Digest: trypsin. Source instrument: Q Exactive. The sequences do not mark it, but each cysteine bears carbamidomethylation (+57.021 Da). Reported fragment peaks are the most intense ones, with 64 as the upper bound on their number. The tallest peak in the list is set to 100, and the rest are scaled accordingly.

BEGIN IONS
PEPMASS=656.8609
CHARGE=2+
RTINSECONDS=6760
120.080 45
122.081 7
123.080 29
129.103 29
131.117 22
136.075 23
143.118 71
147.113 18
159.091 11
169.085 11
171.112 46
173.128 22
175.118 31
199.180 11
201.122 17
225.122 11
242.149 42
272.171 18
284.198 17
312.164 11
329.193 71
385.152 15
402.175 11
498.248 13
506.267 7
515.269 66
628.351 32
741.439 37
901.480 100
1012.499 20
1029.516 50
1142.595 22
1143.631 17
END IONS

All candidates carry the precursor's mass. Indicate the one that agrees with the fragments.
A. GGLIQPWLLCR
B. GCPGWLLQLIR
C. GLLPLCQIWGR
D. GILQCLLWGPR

Best fit: D
Matched b and y ions stand at 2 for A, 2 for B, 7 for C and 11 for D.

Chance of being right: 99%
Peak assignments:
143.118,a2
159.091,Imm-W
171.112,b2
175.118,y1
242.149,int(LQ)
272.171,y2
284.198,b3
312.164,y3-17
329.193,y3
498.248,y4-17
515.269,y4
628.351,y5
741.439,y6
901.480,y7
1012.499,y8-17
1029.516,y8
1142.595,y9